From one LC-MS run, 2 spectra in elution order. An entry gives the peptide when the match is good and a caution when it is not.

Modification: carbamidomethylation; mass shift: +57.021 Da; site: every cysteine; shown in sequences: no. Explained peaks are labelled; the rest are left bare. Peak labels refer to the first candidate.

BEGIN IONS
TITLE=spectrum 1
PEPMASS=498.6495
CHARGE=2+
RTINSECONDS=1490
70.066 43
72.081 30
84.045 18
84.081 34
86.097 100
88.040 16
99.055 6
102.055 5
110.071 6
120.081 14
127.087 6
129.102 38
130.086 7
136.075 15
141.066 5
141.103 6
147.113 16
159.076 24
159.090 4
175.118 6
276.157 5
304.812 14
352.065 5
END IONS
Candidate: unidentified
Precursor neutral mass: 995.284 Da

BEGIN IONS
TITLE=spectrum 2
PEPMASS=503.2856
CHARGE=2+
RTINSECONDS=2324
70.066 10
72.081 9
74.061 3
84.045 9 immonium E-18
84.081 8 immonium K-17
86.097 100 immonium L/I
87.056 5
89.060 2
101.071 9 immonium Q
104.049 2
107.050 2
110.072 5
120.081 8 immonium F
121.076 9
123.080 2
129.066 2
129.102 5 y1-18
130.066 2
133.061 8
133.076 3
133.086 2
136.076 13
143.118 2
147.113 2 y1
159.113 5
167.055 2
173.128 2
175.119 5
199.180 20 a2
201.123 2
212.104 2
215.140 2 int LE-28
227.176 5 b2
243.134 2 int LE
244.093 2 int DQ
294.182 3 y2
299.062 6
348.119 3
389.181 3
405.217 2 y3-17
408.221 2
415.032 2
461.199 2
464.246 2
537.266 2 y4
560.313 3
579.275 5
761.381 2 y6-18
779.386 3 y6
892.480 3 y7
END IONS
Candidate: ILELDQFK, probability 65% or LIEIENFK, probability 5%
More than one sequence is compatible with the scan.
Precursor neutral mass: 1004.557 Da

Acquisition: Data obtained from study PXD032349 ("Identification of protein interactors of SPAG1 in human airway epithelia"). Material from Homo sapiens was analysed. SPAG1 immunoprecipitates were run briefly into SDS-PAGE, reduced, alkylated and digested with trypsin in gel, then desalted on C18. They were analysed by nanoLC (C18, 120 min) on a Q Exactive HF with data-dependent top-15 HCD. The protease used was trypsin. Mass spectrometer Q Exactive HF, fragmentation HCD.